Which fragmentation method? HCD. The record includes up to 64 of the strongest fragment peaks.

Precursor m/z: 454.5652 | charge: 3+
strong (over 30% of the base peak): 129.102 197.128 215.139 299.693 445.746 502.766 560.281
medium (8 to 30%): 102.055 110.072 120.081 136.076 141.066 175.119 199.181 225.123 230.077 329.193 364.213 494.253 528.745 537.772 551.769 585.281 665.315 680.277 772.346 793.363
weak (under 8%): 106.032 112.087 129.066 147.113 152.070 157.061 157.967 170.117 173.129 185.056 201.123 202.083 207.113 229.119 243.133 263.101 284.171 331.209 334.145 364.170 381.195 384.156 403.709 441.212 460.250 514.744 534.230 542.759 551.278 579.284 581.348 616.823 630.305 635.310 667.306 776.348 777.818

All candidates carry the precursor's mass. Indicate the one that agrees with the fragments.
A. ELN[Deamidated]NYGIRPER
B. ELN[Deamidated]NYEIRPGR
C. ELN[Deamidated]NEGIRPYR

Option B: ELN[Deamidated]NYEIRPGR.

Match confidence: 0.98
Fragment matches:
- a1, 102.06
- Imm-R-NH3, 112.09
- Imm-Y, 136.08
- y1, 175.12
- int(LN[Deamidated]-CO), 201.12
- int(N[Deamidated]N-CO), 202.08
- a2, 215.14
- b2-H2O, 225.12
- int(LN[Deamidated]), 229.12
- int(N[Deamidated]N), 230.08
- b2, 243.13
- y5^2+, 299.69
- y3, 329.19
- y6^2+, 364.21
- y7^2+, 445.75
- y8-NH3^2+, 494.25
- y8^2+, 502.77
- y9-H2O^2+, 551.28
- y9-NH3^2+, 551.77
- y9^2+, 560.28
- y5-NH3, 581.35
- b10-H2O^2+, 585.28
- y10^2+, 616.82